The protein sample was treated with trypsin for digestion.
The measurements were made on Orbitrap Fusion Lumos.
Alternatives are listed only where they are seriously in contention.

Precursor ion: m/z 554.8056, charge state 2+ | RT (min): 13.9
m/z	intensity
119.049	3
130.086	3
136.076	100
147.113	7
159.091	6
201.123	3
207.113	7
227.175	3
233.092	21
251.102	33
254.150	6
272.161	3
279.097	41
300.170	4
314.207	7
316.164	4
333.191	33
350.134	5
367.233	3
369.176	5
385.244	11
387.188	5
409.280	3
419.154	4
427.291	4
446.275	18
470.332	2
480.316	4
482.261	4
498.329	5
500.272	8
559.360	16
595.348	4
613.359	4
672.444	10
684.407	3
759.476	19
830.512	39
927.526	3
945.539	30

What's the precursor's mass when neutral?
The calculation (m/z − 1.00728) × 2 returns 1107.597 Da.

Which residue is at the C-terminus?
That is lysine (K).

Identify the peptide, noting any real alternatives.
YDASILLWK
Match confidence: 99%

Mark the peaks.
- 130.09: y1-17
- 136.08: imm(Y)
- 147.11: y1
- 159.09: imm(W)
- 201.12: int SI
- 227.18: int IL
- 251.10: a2
- 254.15: int ASI-18
- 272.16: int ASI
- 279.10: b2
- 300.17: int LW
- 314.21: int SIL
- 316.16: y2-17
- 333.19: y2
- 350.13: b3
- 385.24: int ASIL
- 387.19: int DASI
- 419.15: b4-18
- 427.29: int SILL
- 446.28: y3
- 559.36: y4
- 672.44: y5
- 759.48: y6
- 830.51: y7
- 927.53: y8-18
- 945.54: y8

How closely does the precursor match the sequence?
We calculate m/z 554.8055, so the error is +0.2 ppm.

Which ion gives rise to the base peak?
Assignment for m/z 136.076: imm(Y), i.e. the immonium ion of tyrosine.

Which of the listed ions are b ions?
b2 and b3.